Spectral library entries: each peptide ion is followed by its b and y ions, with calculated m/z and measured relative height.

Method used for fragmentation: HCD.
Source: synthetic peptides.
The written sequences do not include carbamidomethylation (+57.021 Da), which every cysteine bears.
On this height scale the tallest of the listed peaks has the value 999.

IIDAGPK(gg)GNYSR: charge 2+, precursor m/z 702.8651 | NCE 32
BEGIN PEAKS
mz[1178.555] = 999 y10
mz[992.491] = 859 y8
mz[468.238] = 679 y7 2+
mz[935.469] = 579 y7
mz[496.749] = 480 y8 2+
mz[596.279] = 460 y5
mz[1063.528] = 430 y9
mz[342.202] = 360 b3
mz[532.268] = 230 y9 2+
mz[227.175] = 220 b2
mz[589.781] = 200 y10 2+
mz[646.323] = 130 y11 2+
mz[838.417] = 80 y6
mz[1291.639] = 80 y11
mz[175.119] = 70 y1
mz[262.151] = 70 y2
mz[425.214] = 70 y3
mz[539.257] = 50 y4
mz[413.239] = 40 b4
mz[419.712] = 30 y6 2+
mz[1143.579] = 20 b10
END PEAKS

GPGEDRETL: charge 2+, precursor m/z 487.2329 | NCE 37
BEGIN PEAKS
mz[819.384] = 999 y7
mz[633.320] = 260 y5
mz[155.081] = 220 b2
mz[458.722] = 150 y8 2+
mz[762.363] = 140 y6
mz[518.293] = 130 y4
mz[132.102] = 70 y1
mz[212.103] = 70 b3
mz[233.150] = 40 y2
mz[741.316] = 30 b7
mz[612.274] = 20 b6
mz[842.364] = 20 b8
mz[341.146] = 10 b4
mz[371.162] = 10 b7 2+
mz[421.686] = 10 b8 2+
END PEAKS

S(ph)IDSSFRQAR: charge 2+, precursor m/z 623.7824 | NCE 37
BEGIN PEAKS
mz[426.228] = 999 y7 2+
mz[540.283] = 460 y9 2+
mz[175.119] = 260 y1
mz[483.741] = 110 y8 2+
mz[374.215] = 90 y3
mz[382.712] = 60 y6 2+
mz[246.156] = 50 y2
mz[851.448] = 10 y7
mz[966.475] = 10 y8
END PEAKS

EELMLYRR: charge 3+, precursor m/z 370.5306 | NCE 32
BEGIN PEAKS
mz[369.708] = 999 y5 2+
mz[426.250] = 659 y6 2+
mz[304.187] = 559 y4 2+
mz[175.119] = 350 y1
mz[247.645] = 150 y3 2+
mz[490.771] = 100 y7 2+
mz[607.367] = 90 y4
mz[494.283] = 80 y3
mz[331.220] = 10 y2
mz[738.408] = 10 y5
END PEAKS

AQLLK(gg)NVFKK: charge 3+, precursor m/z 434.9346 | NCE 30
BEGIN PEAKS
mz[552.350] = 999 y8 2+
mz[200.103] = 709 b2
mz[495.808] = 679 y7 2+
mz[147.113] = 360 y1
mz[877.525] = 360 y6
mz[422.276] = 340 y3
mz[635.388] = 330 y5
mz[439.266] = 320 y6 2+
mz[275.208] = 240 y2
mz[313.187] = 120 b3
mz[521.345] = 120 y4
mz[990.609] = 100 y7
mz[616.380] = 50 y9 2+
mz[318.197] = 20 y5 2+
mz[426.271] = 10 b4
mz[668.409] = 10 b5
END PEAKS

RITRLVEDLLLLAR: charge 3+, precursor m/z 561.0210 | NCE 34
BEGIN PEAKS
mz[492.285] = 999 b8 2+
mz[175.119] = 428 y1
mz[661.911] = 428 b11 2+
mz[698.492] = 428 y6
mz[472.324] = 285 y4
mz[605.369] = 285 b10 2+
mz[718.453] = 285 b12 2+
mz[585.408] = 143 y5
mz[753.972] = 143 b13 2+
END PEAKS

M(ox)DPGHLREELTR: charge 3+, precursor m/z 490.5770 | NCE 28
BEGIN PEAKS
mz[604.331] = 999 y10 2+
mz[263.070] = 120 b2
mz[555.804] = 80 y9 2+
mz[661.844] = 60 y11 2+
mz[458.764] = 40 y7 2+
mz[527.294] = 40 y8 2+
mz[175.119] = 10 y1
mz[402.222] = 10 y6 2+
END PEAKS

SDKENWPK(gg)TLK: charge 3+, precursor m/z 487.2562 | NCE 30
BEGIN PEAKS
mz[700.435] = 999 y5
mz[574.247] = 350 b5
mz[350.721] = 330 y5 2+
mz[603.382] = 240 y4
mz[760.326] = 140 b6
mz[147.113] = 120 y1
mz[361.245] = 120 y3
mz[203.066] = 80 b2
mz[629.351] = 80 y9 2+
mz[460.204] = 70 b4
mz[260.197] = 60 y2
mz[380.667] = 50 b6 2+
mz[686.865] = 50 y10 2+
mz[331.161] = 40 b3
mz[886.515] = 20 y6
mz[1000.557] = 20 y7
mz[443.761] = 10 y6 2+
mz[1129.600] = 10 y8
END PEAKS

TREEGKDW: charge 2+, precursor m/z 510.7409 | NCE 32
BEGIN PEAKS
mz[408.696] = 999 b7 2+
mz[701.358] = 789 b6
mz[816.385] = 699 b7
mz[320.124] = 450 y2
mz[205.097] = 380 y1
mz[573.263] = 270 b5
mz[516.241] = 210 b4
mz[387.199] = 90 b3
mz[351.182] = 50 b6 2+
mz[258.156] = 40 b2
mz[505.241] = 40 y4
mz[763.326] = 30 y6
END PEAKS

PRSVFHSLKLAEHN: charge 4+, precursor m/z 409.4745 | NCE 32
BEGIN PEAKS
mz[587.330] = 999 b5
mz[406.214] = 979 b7 2+
mz[470.199] = 739 y4
mz[440.262] = 729 b4
mz[362.698] = 709 b6 2+
mz[270.120] = 679 y2
mz[133.061] = 370 y1
mz[341.193] = 250 b3
mz[399.162] = 240 y3
mz[583.283] = 240 y5
mz[254.161] = 170 b2
mz[462.756] = 150 b8 2+
mz[526.804] = 140 b9 2+
mz[524.780] = 130 y9 2+
mz[456.251] = 120 y8 2+
mz[724.389] = 100 b6
mz[389.233] = 90 b10 3+
mz[711.378] = 90 y6
mz[350.189] = 80 y9 3+
mz[356.193] = 80 y6 2+
mz[924.505] = 80 b8
mz[501.612] = 70 b13 3+
mz[292.145] = 60 y5 2+
mz[811.421] = 60 b7
mz[171.100] = 50 b3 2+
mz[220.634] = 50 b4 2+
mz[911.495] = 50 y8
mz[412.912] = 30 b11 3+
mz[235.603] = 20 y4 2+
mz[598.315] = 20 y10 2+
mz[618.864] = 20 b11 2+
END PEAKS

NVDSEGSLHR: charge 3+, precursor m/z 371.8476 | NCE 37
BEGIN PEAKS
mz[569.315] = 999 y5
mz[175.119] = 799 y1
mz[312.178] = 769 y2
mz[425.262] = 310 y3
mz[698.358] = 250 y6
mz[512.294] = 220 y4
mz[156.593] = 170 y2 2+
mz[285.161] = 150 y5 2+
mz[213.135] = 90 y3 2+
mz[256.651] = 90 y4 2+
mz[785.390] = 70 y7
mz[214.119] = 50 b2
mz[393.199] = 30 y7 2+
mz[900.417] = 30 y8
mz[349.683] = 20 y6 2+
END PEAKS

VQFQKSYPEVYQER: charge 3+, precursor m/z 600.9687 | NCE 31
BEGIN PEAKS
mz[920.447] = 999 y7
mz[595.283] = 689 y4
mz[694.352] = 599 y5
mz[228.134] = 410 b2
mz[1170.543] = 380 y9
mz[460.727] = 360 y7 2+
mz[823.394] = 330 y6
mz[787.386] = 290 y12 2+
mz[649.822] = 240 y10 2+
mz[1083.510] = 200 y8
mz[432.220] = 160 y3
mz[175.119] = 140 y1
mz[881.452] = 140 b7
mz[1298.638] = 120 y10
mz[718.388] = 100 b6
mz[375.203] = 40 b3
mz[298.145] = 30 y4 2+
mz[503.261] = 30 b4
mz[1107.547] = 30 b9
mz[304.162] = 20 y2
mz[347.680] = 20 y5 2+
END PEAKS

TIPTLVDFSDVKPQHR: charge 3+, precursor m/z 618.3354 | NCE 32
BEGIN PEAKS
mz[537.289] = 999 y4
mz[819.934] = 929 y14 2+
mz[720.883] = 689 y12 2+
mz[771.407] = 579 y13 2+
mz[664.341] = 529 y11 2+
mz[614.807] = 410 y10 2+
mz[215.139] = 300 b2
mz[557.294] = 300 y9 2+
mz[665.384] = 280 y5
mz[175.119] = 250 y1
mz[1228.607] = 240 y10
mz[312.192] = 230 b3
mz[764.453] = 210 y6
mz[966.512] = 210 y8
mz[382.730] = 170 y6 2+
mz[1113.580] = 150 y9
mz[879.480] = 120 y7
mz[1327.675] = 100 y11
mz[483.759] = 70 y8 2+
mz[440.236] = 60 y3
mz[269.148] = 50 y4 2+
mz[333.196] = 40 y5 2+
mz[1440.759] = 20 y12
END PEAKS